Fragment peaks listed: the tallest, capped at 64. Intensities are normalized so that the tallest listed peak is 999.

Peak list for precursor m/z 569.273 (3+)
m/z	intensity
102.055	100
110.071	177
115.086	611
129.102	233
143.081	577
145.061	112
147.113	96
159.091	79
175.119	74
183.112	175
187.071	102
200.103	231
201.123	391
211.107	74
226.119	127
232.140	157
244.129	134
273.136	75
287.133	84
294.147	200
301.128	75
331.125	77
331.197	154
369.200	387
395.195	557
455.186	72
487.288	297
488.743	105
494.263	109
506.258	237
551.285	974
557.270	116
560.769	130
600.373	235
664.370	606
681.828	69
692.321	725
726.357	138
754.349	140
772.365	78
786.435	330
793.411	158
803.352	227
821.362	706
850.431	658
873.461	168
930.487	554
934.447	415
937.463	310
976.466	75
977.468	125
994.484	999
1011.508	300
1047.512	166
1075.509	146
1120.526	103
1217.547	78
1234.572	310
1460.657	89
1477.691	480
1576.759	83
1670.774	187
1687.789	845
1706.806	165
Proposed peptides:
1. EVDKNWLEGEHHGR	confident, 99%
Elemental formula: C73H108N24O24; Theoretical neutral mass: 1704.7968 Da; Intensity explained: 31%; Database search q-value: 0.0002; Neutral mass: 1704.797 Da; Order taken from the database: D3-K4, G9-E10
Identified fragments: 175.12 [y1], 232.14 [y2], 369.20 [y3], 506.26 [y4], 692.32 [y6], 821.36 [y7], 934.45 [y8], 1120.53 [y9], 560.77 [y9++], 1234.57 [y10], 1477.69 [y12], 1576.76 [y13], 772.37 [b6], 803.35 [y7-H2O], 1217.55 [y10-NH3], 1460.66 [y12-NH3], 211.11 [b2-H2O], 754.35 [b6-H2O], 102.06 [a1], 201.12 [a2], 110.07 [Imm-H], 159.09 [Imm-W]

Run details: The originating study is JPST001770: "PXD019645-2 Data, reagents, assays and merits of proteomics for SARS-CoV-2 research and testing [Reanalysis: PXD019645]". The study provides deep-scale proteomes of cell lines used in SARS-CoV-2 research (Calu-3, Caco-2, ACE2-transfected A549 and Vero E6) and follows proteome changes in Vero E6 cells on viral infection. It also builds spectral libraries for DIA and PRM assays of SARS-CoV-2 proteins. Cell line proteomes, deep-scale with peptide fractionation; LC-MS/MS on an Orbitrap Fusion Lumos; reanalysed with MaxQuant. Digestion: trypsin. Tandem mass spectra were obtained on Orbitrap Fusion Lumos.